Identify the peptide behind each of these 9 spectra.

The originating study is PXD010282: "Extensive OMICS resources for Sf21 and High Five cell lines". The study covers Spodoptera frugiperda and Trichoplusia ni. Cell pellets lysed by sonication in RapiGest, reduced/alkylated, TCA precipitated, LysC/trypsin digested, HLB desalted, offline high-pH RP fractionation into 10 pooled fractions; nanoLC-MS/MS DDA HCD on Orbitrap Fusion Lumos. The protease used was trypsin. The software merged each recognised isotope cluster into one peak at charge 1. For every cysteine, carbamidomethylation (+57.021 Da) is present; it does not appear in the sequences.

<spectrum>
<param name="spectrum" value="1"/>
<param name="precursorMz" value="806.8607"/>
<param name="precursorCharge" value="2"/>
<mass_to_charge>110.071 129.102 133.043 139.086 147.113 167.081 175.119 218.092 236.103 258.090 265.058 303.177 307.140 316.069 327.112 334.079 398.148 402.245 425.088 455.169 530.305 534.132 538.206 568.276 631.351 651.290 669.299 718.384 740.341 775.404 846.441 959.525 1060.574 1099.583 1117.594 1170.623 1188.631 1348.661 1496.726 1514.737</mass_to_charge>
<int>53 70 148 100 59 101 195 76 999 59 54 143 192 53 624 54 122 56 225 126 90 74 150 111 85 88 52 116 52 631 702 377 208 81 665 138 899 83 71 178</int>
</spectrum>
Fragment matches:
* 133.043 = imm(C(cam))
* 167.081 = b2-H3PO4
* 175.119 = y1
* 258.090 = int(PC)
* 265.058 = b2
* 303.177 = y3
* 327.112 = b3-H3PO4
* 398.148 = b4-H3PO4
* 402.245 = y4
* 425.088 = b3
* 455.169 = b5-H3PO4
* 530.305 = y6
* 631.351 = y7
* 669.299 = b7-H3PO4
* 718.384 = y8
* 740.341 = b8-H3PO4
* 775.404 = y9
* 846.441 = y10
* 959.525 = y11
* 1060.574 = y12
* 1099.583 = y13-H2O
* 1117.594 = y13
* 1170.623 = y14-H2O
* 1188.631 = y14
* 1348.661 = y15
Rank 1: S(ph)PCAGTLAGSTGAVGAR (prob. 95%)
Theoretical neutral mass: 1611.7076 Da
Cleavages seen: 13 of 16
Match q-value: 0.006

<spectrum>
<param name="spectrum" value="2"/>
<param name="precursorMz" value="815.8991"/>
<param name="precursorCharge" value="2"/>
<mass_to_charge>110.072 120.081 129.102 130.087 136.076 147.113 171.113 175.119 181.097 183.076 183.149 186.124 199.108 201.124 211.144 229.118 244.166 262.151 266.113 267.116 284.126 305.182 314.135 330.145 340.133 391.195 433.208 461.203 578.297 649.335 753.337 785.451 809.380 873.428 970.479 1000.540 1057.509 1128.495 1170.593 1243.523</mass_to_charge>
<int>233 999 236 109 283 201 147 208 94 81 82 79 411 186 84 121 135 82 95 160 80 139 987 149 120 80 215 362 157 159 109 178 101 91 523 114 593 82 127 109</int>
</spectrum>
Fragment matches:
* 110.072 = imm(H)
* 120.081 = imm(F)
* 129.102 = y1-H2O
* 130.087 = y1-NH3
* 147.113 = y1
* 171.113 = a2
* 181.097 = b2-H2O
* 199.108 = b2
* 201.124 = int(IS)
* 229.118 = int(LD)
* 305.182 = y3
* 314.135 = b3
* 433.208 = a4
* 461.203 = b4
* 578.297 = y5
* 649.335 = y6
* 873.428 = y8
* 970.479 = y9
* 1057.509 = y10
* 1170.593 = y11
Rank 1: (fo)-GLDFISPSHACIGTK (prob. 85%)
Theoretical neutral mass: 1629.7821 Da
Cleavages seen: 10 of 14
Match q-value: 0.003

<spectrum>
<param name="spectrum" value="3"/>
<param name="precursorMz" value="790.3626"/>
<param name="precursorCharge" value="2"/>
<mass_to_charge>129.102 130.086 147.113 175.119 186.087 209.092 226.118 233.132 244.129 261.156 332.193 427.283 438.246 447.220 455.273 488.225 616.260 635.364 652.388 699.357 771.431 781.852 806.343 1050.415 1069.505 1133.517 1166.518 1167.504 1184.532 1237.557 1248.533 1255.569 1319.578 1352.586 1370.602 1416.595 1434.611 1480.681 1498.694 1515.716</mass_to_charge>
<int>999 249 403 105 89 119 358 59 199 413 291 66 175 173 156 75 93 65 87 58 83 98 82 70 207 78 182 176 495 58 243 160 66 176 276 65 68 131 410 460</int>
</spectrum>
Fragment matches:
* 129.102 = y1-H2O
* 130.086 = y1-NH3
* 147.113 = y1
* 186.087 = b2
* 244.129 = y2-NH3
* 261.156 = y2
* 332.193 = y3
* 438.246 = b4-NH3
* 447.220 = y4
* 455.273 = b4
* 616.260 = b10-NH3²⁺
* 635.364 = b6-CH4SO
* 699.357 = b6
* 781.852 = parent-NH3²⁺
* 1069.505 = b9-CH4SO
* 1184.532 = b10-CH4SO
* 1248.533 = b10
* 1255.569 = b11-CH4SO
* 1319.578 = b11
* 1416.595 = b12-NH3
Rank 1: QGIRPM(ox)W(kyn)EDDANK (prob. 85%)
Theoretical neutral mass: 1578.7097 Da
Cleavages seen: 7 of 12
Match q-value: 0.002

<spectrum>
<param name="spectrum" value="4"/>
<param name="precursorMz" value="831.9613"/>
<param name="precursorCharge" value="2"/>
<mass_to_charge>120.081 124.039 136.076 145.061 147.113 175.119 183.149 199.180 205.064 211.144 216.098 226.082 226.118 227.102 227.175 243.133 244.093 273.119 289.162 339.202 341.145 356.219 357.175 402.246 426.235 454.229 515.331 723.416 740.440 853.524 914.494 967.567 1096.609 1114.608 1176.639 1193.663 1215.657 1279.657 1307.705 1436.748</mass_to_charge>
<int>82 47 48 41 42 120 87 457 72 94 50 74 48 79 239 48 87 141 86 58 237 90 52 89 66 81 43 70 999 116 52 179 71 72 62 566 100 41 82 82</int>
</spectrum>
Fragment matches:
* 175.119 = y1
* 183.149 = int(IP-CO)
* 199.180 = a2
* 211.144 = int(IP)
* 216.098 = int(EN-CO)
* 226.082 = int(EN-H2O)
* 226.118 = int(PQ)
* 227.102 = int(PE)
* 227.175 = b2
* 243.133 = int(IE)
* 244.093 = int(EN)
* 289.162 = y2
* 339.202 = int(IPQ)
* 341.145 = int(ENP)
* 356.219 = b3
* 357.175 = int(IEN)
* 402.246 = y3
* 454.229 = int(IENP)
* 515.331 = y4
* 723.416 = y6-NH3
* 740.440 = y6
* 853.524 = y7
* 967.567 = y8
* 1096.609 = y9
* 1176.639 = y10-NH3
* 1193.663 = y10
* 1307.705 = y11
* 1436.748 = y12
Rank 1: LIENPENIPQIINR (prob. 99%)
Theoretical neutral mass: 1661.9101 Da
Cleavages seen: 11 of 13
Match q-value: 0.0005

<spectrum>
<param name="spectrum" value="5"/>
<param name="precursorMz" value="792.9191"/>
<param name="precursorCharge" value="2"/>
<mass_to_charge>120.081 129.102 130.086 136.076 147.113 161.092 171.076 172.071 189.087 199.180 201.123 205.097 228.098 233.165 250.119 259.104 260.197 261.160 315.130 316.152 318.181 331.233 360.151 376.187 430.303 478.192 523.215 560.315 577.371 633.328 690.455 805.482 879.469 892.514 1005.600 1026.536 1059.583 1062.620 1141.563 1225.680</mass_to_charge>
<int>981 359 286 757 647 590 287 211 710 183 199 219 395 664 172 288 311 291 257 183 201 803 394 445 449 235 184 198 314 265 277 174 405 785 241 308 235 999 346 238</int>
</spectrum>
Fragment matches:
* 120.081 = imm(F)
* 129.102 = y1-H2O
* 130.086 = y1-NH3
* 136.076 = imm(Y)
* 147.113 = y1
* 161.092 = a2
* 171.076 = b2-H2O
* 172.071 = int(GN)
* 189.087 = b2
* 201.123 = int(LS)
* 228.098 = b3-H2O
* 233.165 = int(LF-CO)
* 259.104 = int(SGN)
* 260.197 = y2
* 261.160 = int(LF)
* 316.152 = int(LSD)
* 318.181 = int(FVA)
* 331.233 = y3
* 360.151 = b4
* 376.187 = int(DLF)
* 430.303 = y4
* 523.215 = b5
* 577.371 = y5
* 690.455 = y6
* 805.482 = y7
* 892.514 = y8
* 1005.600 = y9
* 1062.620 = y10
* 1225.680 = y11
Rank 1: TSGNYGLSDLFVALK (prob. 99%)
Theoretical neutral mass: 1583.8195 Da
Cleavages seen: 12 of 14
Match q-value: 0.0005

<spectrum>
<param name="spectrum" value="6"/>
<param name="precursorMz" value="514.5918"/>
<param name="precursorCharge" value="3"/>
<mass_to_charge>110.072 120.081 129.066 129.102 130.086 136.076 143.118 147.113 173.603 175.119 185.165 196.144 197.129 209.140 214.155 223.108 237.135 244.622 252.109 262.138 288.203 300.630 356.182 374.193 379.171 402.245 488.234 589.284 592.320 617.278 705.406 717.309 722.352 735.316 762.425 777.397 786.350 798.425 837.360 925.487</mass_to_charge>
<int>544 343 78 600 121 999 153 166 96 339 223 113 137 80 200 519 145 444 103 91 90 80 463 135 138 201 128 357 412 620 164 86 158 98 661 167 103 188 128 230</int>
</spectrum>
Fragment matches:
* 110.072 = imm(H)
* 136.076 = imm(Y)
* 175.119 = y1
* 209.140 = a2
* 237.135 = b2
* 244.622 = b4²⁺
* 252.109 = int(HN)
* 288.203 = y2
* 300.630 = b5-NH3²⁺
* 356.182 = b3-H2O
* 374.193 = b3
* 402.245 = y3
* 488.234 = b4
* 589.284 = a5
* 592.320 = y4
* 617.278 = b5
* 705.406 = y5
* 762.425 = y6
* 837.360 = b7
* 925.487 = y7
Rank 1: HVHNEYGLW(kyn)NIR (prob. 90%)
Theoretical neutral mass: 1540.7535 Da
Cleavages seen: 10 of 11
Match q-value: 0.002

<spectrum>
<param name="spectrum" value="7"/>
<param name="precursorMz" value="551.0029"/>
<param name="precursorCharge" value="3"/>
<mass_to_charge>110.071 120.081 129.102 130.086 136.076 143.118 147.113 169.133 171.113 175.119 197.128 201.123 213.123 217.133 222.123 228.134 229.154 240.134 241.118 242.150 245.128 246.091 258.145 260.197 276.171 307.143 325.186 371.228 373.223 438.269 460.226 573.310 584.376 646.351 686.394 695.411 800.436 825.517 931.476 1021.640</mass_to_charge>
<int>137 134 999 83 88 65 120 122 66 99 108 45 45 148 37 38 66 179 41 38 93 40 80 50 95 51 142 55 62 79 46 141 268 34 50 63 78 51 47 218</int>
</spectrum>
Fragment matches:
* 120.081 = imm(F)
* 129.102 = y1-H2O
* 130.086 = y1-NH3
* 147.113 = y1
* 240.134 = b2-H2O
* 241.118 = b2-NH3
* 258.145 = b2
* 260.197 = y2
* 325.186 = int(QPV)
* 371.228 = y3-NH3
* 373.223 = int(PFK)
* 438.269 = int(PVLQ)
* 584.376 = y5
* 695.411 = y6-NH3
* 825.517 = y7
* 1021.640 = y9
Rank 1: KEPFKPVLQPVQLK (prob. 90%)
Theoretical neutral mass: 1649.9869 Da
Cleavages seen: 6 of 13
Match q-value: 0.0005
Source protein: Targeting protein for Xklp2 (LOC118264619, A0A9R0EH65)
Protein's organism: Spodoptera frugiperda

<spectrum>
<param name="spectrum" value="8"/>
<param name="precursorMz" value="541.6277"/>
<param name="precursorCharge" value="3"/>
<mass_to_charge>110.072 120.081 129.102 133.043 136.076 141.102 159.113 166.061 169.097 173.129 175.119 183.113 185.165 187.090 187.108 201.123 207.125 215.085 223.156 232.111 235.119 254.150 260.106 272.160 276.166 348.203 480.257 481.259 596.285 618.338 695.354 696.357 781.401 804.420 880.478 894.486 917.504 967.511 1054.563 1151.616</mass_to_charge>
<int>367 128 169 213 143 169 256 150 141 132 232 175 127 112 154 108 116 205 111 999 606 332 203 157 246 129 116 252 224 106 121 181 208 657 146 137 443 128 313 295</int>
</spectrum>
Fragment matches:
* 110.072 = imm(H)
* 133.043 = a1
* 175.119 = y1
* 207.125 = int(PH-CO)
* 232.111 = a2
* 235.119 = int(PH)
* 260.106 = b2
* 276.166 = y2
* 348.203 = int(LPH)
* 804.420 = y8
* 917.504 = y9
* 1054.563 = y10
* 1151.616 = y11
Rank 1: CVVLPHIGSAAIETR (prob. 99%)
Theoretical neutral mass: 1621.8610 Da
Cleavages seen: 7 of 14
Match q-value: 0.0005

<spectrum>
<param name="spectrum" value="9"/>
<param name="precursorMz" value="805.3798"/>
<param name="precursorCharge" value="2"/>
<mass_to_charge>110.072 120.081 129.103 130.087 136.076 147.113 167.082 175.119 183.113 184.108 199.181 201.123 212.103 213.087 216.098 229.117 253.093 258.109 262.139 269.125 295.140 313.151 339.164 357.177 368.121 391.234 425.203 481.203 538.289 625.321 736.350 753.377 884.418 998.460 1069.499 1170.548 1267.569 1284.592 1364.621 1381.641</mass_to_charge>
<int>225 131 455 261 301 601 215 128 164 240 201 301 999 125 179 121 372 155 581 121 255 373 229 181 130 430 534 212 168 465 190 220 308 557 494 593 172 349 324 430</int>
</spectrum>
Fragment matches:
* 129.103 = y1-H2O
* 130.087 = y1-NH3
* 136.076 = imm(Y)
* 147.113 = y1
* 184.108 = int(PN-CO)
* 201.123 = a2
* 212.103 = int(PN)
* 213.087 = int(DP)
* 216.098 = int(NT)
* 229.117 = b2
* 262.139 = y2
* 295.140 = int(PNT-H2O)
* 313.151 = int(PNT)
* 425.203 = y3
* 538.289 = y4
* 625.321 = y5
* 736.350 = y6-NH3
* 753.377 = y6
* 884.418 = y7
* 998.460 = y8
* 1069.499 = y9
* 1170.548 = y10
* 1267.569 = y11-NH3
* 1284.592 = y11
* 1364.621 = y12-NH3
* 1381.641 = y12
Rank 1: LDPNTANMQSLYDK (prob. 99%)
Theoretical neutral mass: 1608.7454 Da
Cleavages seen: 12 of 13
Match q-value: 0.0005
Source protein: Rab GDP dissociation inhibitor (LOC118263272, A0A2H1WXM1)
Protein's organism: Spodoptera frugiperda